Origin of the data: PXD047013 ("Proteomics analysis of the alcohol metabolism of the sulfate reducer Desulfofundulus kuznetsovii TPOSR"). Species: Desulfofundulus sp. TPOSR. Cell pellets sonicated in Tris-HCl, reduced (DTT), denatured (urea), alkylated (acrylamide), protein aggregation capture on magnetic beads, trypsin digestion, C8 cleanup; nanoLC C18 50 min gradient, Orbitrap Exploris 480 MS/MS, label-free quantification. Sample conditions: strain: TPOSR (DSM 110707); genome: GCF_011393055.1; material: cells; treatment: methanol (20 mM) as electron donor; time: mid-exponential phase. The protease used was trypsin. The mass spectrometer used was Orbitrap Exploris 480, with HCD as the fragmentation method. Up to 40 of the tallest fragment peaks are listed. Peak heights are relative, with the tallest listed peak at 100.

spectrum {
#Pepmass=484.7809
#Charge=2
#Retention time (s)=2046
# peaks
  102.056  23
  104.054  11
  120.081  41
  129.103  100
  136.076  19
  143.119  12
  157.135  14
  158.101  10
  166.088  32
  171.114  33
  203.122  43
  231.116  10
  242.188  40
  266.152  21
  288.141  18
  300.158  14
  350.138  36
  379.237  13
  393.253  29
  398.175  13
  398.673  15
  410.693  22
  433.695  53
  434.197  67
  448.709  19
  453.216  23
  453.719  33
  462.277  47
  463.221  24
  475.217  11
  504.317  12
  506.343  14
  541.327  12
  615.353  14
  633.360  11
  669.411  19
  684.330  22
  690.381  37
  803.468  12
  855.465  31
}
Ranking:
  LGEYLKVF (high)
Mass error: +9.7 ppm
Backbone bonds with an ion: 6 of 7
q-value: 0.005
Source protein: 3-dehydroquinate synthase (aroB, A0A1M6GFB4)
Assignments:
102.056  immonium E
120.081  immonium F
136.076  immonium Y
143.119  a2
166.088  y1
171.114  b2
300.158  b3
350.138  internal GEY
393.253  y3
463.221  b4
506.343  y4
669.411  y5
803.468  b7
855.465  y7